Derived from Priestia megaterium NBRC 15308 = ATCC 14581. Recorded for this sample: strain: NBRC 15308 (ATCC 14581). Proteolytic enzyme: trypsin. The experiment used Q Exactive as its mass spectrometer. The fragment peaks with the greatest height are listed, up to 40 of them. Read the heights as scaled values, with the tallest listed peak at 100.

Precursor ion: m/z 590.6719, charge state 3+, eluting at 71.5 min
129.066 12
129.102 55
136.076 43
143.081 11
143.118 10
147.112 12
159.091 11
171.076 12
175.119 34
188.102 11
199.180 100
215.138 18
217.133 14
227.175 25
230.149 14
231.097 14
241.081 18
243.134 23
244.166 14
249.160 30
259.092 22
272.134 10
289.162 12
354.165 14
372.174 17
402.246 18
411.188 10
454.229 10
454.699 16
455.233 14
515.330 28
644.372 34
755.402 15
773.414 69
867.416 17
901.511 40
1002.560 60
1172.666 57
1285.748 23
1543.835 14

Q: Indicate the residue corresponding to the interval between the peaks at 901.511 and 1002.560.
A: Gap 101.049: threonine (T), residue mass 101.048.

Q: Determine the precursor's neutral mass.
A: (m/z − 1.00728) × 3 = 1768.994 Da.

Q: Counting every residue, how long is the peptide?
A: 15 residues.

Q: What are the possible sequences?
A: LLEEIGLTKEEIINR, 99%

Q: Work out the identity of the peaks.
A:
| m/z | ion |
|---|---|
| 175.119 | y(1) |
| 289.162 | y(2) |
| 402.246 | y(3) |
| 515.330 | y(4) |
| 644.372 | y(5) |
| 773.414 | y(6) |
| 901.511 | y(7) |
| 1002.560 | y(8) |
| 1172.666 | y(10) |
| 1285.748 | y(11) |
| 1543.835 | y(13) |
| 227.175 | b(2) |
| 272.134 | y(2)-NH3 |
| 755.402 | y(6)-H2O |
| 199.180 | a(2) |
| 215.138 | internal LT |
| 230.149 | internal TK |
| 231.097 | internal EE-CO |
| 241.081 | internal EE-H2O |
| 243.134 | internal LE |
| 259.092 | internal EE |
| 354.165 | internal LEE-H2O |
| 372.174 | internal LEE |